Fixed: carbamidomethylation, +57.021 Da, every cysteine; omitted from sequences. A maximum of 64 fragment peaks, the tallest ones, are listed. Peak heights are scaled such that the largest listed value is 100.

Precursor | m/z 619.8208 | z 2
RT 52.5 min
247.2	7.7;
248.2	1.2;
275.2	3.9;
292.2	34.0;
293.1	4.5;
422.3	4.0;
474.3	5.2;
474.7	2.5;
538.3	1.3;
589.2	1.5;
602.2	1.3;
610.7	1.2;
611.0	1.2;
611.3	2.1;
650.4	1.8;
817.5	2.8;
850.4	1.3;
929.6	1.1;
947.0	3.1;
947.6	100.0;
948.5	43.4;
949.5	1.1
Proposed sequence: YKPAEIDGFAK 99%
Backbone bonds with an ion: 2 of 10
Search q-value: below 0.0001
Protein match: DUF6815 domain-containing protein (AB1Y20_023403, A0AB34JDR4)
Protein positions: 549-559
Species: Prymnesium parvum
Measured neutral mass: 1237.627 Da
Residues the ladder does not order: Y1-K2, P3-D7, G8-K11
Peak labels:
m/z 947.6: y9+
m/z 948.5: y9+ 13C
m/z 292.2: b2+
m/z 474.3: y9++
m/z 422.3: y4+
m/z 275.2: b2-NH3+
m/z 817.5: b7+

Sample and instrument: This sample is of Prymnesium parvum origin. Recorded for this sample: strain: 12B1; material: lyophilized cell pellet; extract: tryptic peptides (urea/SDS lysate). For digestion, trypsin was used. Fragmentation: CID; instrument: Orbitrap Fusion. MS2 resolution: low (0.5 m/z tolerance).